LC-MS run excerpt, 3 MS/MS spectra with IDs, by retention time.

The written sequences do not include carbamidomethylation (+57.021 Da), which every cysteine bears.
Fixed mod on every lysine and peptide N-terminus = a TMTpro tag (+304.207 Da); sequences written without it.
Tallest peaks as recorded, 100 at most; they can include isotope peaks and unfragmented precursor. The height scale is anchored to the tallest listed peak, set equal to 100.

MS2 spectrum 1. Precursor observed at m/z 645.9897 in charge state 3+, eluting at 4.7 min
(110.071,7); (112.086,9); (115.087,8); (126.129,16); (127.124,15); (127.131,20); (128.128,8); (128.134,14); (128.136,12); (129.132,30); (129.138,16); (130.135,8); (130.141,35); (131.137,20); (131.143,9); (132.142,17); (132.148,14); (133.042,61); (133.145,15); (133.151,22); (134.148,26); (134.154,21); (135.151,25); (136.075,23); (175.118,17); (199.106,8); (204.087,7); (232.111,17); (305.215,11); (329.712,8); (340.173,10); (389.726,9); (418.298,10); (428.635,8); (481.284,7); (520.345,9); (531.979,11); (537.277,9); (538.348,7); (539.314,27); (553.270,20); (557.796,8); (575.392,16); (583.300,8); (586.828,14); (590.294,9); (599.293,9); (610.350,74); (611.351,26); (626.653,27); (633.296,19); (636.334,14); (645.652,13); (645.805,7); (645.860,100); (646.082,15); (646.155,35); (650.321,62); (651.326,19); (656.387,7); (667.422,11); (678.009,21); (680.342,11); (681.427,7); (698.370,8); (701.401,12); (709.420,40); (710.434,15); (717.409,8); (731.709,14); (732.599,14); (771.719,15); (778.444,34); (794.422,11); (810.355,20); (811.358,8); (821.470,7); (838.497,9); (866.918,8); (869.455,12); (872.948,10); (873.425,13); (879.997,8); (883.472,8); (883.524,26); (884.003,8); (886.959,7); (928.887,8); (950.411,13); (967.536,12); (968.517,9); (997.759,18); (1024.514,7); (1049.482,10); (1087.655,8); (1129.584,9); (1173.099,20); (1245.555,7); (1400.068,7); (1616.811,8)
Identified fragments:
175.12  y1
553.27  y5
650.32  y6
810.36  y7
539.31  b2
610.35  b3
709.42  b4
869.46  b5
968.52  b6
633.30  y6-17
681.43  a4
112.09  imm R-17
133.04  imm C(cam)
136.08  imm Y
305.22  intact tag
126.13  tag reporter
127.12  tag reporter
127.13  tag reporter
128.13  tag reporter
128.13  tag reporter
128.14  tag reporter
129.13  tag reporter
129.14  tag reporter
130.14  tag reporter
130.14  tag reporter
131.14  tag reporter
131.14  tag reporter
132.14  tag reporter
132.15  tag reporter
133.15  tag reporter
133.15  tag reporter
134.15  tag reporter
134.15  tag reporter
135.15  tag reporter
611.35  b3 13C
651.33  y6 13C
811.36  y7 13C
Match: YAAVCVRCPGYGTR as its M+2 isotope (prob. 0.90)
Chemical formula: C77[13C]7H133N23[15N]2O23S2

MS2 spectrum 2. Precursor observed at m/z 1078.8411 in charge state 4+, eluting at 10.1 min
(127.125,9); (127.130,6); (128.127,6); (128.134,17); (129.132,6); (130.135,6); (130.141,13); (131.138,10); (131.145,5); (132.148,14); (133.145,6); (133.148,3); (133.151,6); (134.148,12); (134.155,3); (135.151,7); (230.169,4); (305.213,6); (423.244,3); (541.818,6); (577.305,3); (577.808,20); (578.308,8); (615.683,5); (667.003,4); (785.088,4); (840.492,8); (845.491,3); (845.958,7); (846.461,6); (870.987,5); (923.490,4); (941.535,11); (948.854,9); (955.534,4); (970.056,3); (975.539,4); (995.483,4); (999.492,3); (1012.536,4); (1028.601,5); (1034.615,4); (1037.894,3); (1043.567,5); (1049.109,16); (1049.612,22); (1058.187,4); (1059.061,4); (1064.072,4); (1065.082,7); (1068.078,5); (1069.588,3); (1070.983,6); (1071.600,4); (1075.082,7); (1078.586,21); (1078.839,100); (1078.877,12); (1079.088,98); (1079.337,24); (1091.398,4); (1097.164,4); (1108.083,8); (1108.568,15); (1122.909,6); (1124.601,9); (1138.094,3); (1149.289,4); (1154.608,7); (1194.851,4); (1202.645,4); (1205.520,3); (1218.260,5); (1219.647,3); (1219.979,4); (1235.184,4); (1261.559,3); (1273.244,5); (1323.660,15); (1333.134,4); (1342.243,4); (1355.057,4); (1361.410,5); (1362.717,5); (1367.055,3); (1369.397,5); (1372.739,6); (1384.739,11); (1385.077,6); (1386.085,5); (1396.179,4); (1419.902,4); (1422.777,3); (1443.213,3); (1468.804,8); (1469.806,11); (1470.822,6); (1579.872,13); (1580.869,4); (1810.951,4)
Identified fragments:
840.49  y8
941.54  y9
1468.80  y14
1049.11  y17^2
845.49  b5
423.24  b5^2
1154.61  b8
577.81  b8^2
845.96  b14^2
1108.08  b20^2
1043.57  b26^3
1078.59  precursor^4
305.21  intact tag
127.13  tag reporter
127.13  tag reporter
128.13  tag reporter
128.13  tag reporter
129.13  tag reporter
130.14  tag reporter
130.14  tag reporter
131.14  tag reporter
131.15  tag reporter
132.15  tag reporter
133.15  tag reporter
133.15  tag reporter
133.15  tag reporter
134.15  tag reporter
134.16  tag reporter
135.15  tag reporter
578.31  b8^2 13C
846.46  b14^2 13C
1049.61  y17^2 13C
1078.84  precursor^4 13C
1079.09  precursor^4 13C2
1079.34  precursor^4 13C3
1469.81  y14 13C
1470.82  y14 13C2
Match: ETPGRPPDPTGAPLPGPTGDPVKPTSLETPSAPLLSR as its M+1 isotope (prob. 0.90)
Chemical formula: C179[13C]14H314N46[15N]4O60

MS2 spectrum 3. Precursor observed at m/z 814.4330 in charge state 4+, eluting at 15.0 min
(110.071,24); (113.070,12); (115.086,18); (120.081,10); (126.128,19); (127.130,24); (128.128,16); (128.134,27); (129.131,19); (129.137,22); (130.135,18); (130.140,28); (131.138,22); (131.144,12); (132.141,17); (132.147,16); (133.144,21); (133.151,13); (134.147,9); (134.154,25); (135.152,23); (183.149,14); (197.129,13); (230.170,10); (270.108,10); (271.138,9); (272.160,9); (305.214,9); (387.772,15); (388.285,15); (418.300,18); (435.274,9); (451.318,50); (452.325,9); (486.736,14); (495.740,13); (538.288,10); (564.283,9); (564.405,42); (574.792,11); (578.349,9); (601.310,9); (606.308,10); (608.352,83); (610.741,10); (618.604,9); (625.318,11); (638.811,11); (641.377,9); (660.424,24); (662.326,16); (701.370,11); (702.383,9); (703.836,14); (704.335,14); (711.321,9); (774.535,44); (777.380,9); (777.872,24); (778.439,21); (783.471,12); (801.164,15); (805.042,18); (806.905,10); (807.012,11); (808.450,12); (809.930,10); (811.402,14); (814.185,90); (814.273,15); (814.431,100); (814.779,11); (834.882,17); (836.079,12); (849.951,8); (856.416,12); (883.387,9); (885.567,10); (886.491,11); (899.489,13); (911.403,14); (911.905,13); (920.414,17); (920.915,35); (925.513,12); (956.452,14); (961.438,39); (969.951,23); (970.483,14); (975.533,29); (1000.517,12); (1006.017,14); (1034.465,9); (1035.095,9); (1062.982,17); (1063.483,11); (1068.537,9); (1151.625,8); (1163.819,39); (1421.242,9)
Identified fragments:
451.32  y1
564.41  y2
774.54  y4
387.77  y4^2
856.42  b5
703.84  b10^2
834.88  b12^2
920.41  b14^2
969.95  b15^2
1034.47  b16^2
1062.98  b17^2
885.57  y5-18
883.39  b13-17^2
911.40  b14-18^2
961.44  b15-17^2
809.93  precursor-17^4
271.14  NGV internal
110.07  imm H
120.08  imm F
305.21  intact tag
126.13  tag reporter
127.13  tag reporter
128.13  tag reporter
128.13  tag reporter
129.13  tag reporter
129.14  tag reporter
130.14  tag reporter
130.14  tag reporter
131.14  tag reporter
131.14  tag reporter
132.14  tag reporter
132.15  tag reporter
133.14  tag reporter
133.15  tag reporter
134.15  tag reporter
134.15  tag reporter
135.15  tag reporter
452.33  y1 13C
704.34  b10^2 13C
911.91  b14-18^2 13C
920.92  b14^2 13C
1063.48  b17^2 13C
Match: YDAMALGNHEFDNGVEGLIEPLLK as its M+1 isotope (prob. 0.90)
Chemical formula: C134[13C]14H231N31[15N]4O44S

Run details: The sample comes from Homo sapiens. Urea lysis, LysC/trypsin digestion, HLB desalting, TMT labelling with a pooled internal standard per batch, high-pH reversed-phase offline fractionation, nano C18 180-min gradient, data-dependent HCD MS/MS on Orbitrap Astral. Conditions of this sample: run type: fraction series; material: spinal cord tissue; extract: high-pH reversed-phase peptide fraction; fraction: 87. Enzyme used for proteolysis: trypsin. These are HCD spectra acquired on Orbitrap Astral.